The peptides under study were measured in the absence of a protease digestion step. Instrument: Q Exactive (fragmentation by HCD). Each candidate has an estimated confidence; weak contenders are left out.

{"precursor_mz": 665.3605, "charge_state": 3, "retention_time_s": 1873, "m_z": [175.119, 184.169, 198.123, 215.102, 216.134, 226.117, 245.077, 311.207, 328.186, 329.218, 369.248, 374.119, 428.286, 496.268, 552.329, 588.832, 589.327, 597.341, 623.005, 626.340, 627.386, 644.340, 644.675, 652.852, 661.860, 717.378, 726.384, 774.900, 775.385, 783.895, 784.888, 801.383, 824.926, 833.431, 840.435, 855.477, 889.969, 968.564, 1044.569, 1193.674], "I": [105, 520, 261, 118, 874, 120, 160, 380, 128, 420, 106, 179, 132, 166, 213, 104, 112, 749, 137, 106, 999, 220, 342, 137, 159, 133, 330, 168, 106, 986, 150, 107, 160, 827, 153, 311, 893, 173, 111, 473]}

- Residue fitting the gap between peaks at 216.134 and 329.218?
  The separation is 113.084, consistent with leucine or isoleucine (L/I) at residue mass 113.084.

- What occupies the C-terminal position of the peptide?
  It is valine (V).

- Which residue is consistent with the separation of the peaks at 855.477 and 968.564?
  A gap of 113.087 fits leucine or isoleucine (L/I), residue mass 113.084.

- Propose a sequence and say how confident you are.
  SKLVDEEPQLTKRTHNV - very strong, 99%

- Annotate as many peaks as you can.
  783.895 = y13++, 889.969 = y15++, 216.134 = b2+, 833.431 = y14++, 597.341 = y10++, 1193.674 = y10+, 329.218 = b3+, 311.207 = b3-H2O+, 726.384 = y12++, 855.477 = y7+, 198.123 = b2-H2O+, 374.119 = int. DEE, 968.564 = y8+, 245.077 = int. DE, 661.860 = y11++, 652.852 = y11-H2O++, 717.378 = y12-H2O++, 428.286 = b4+, 328.186 = int. LVD, 226.117 = int. PQ, 215.102 = y2-NH3+, 626.340 = y5+, 775.385 = y13-NH3++, 588.832 = y10-NH3++

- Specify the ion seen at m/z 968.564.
  Peak at m/z 968.564, assigned y8+: the last 8 residues (LTKRTHNV), charge 1+.

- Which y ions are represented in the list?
  y5, y7, y8, y10, y11, y12, y13, y14 and y15.

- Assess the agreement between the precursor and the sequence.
  The mass error is +0.2 ppm, as the calculated m/z is 665.3604.

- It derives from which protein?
  ATP-binding cassette sub-family F member 2 (ABCF2, Q9UG63), residues 607 to 623.